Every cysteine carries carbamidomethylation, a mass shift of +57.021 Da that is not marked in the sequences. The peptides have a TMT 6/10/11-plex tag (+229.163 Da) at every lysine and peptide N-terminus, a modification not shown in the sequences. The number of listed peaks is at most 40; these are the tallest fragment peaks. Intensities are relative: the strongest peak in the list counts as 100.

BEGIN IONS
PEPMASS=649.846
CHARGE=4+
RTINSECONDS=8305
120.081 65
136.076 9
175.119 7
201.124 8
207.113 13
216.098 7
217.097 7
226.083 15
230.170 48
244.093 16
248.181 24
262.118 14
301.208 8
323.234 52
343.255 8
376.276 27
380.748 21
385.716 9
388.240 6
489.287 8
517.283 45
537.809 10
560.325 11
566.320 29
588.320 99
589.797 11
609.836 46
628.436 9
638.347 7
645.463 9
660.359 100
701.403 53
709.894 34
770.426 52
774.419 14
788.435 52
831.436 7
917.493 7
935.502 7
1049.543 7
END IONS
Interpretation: ASEALSFNEVTSGAQDDLRK
Confidence in the match: 99%
Modified residues: only the fixed ones
Molecular formula: C105[13C]8H184N28[15N]2O39
Backbone bonds with an ion: 16 of 19
From protein: Mitochondrial inner membrane m-AAA protease component paraplegin (SPG7, Q9UQ90)
Residues: 634-653
Species: Homo sapiens
Measured neutral mass: 2595.355 Da
Order not shown by the fragments: A14-D16, L18-R19
Assigned peaks: 376.276 y1 +K, 645.463 y3 +LR, 323.234 y3++, 380.748 y4++ +D, 537.809 y7++ +AQD, 566.320 y8++ +G, 609.836 y9++ +S, 660.359 y10++ +T, 709.894 y11++ +V, 774.419 y12++ +E, 831.436 y13++ +N, 301.208 b1 +A, 388.240 b2 +S, 517.283 b3 +E, 588.320 b4 +A, 701.403 b5 +L, 788.435 b6 +S, 935.502 b7 +F, 1049.543 b8 +N, 628.436 y3-NH3, 770.426 b6-H2O, 917.493 b7-H2O, 489.287 a3, 560.325 a4, 201.124 internal-LS, 216.098 internal-SGA, 226.083 internal-NE-H2O, 244.093 internal-NE, 262.118 internal-FN, 120.081 Imm-F, 230.170 intact tag

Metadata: Sample origin: Homo sapiens. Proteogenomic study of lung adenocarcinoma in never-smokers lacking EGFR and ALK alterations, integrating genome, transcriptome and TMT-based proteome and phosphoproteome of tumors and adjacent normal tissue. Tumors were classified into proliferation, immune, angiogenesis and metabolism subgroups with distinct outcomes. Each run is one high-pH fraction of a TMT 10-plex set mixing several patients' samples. Recorded for this sample: material: lung tissue; clinical group: never-smoker lung adenocarcinoma without EGFR or ALK alteration; extract: tryptic peptides, high-pH reversed-phase fraction, global proteome; fraction: 6. Enzymatic digestion was performed using trypsin. Acquisition: HCD on Q Exactive.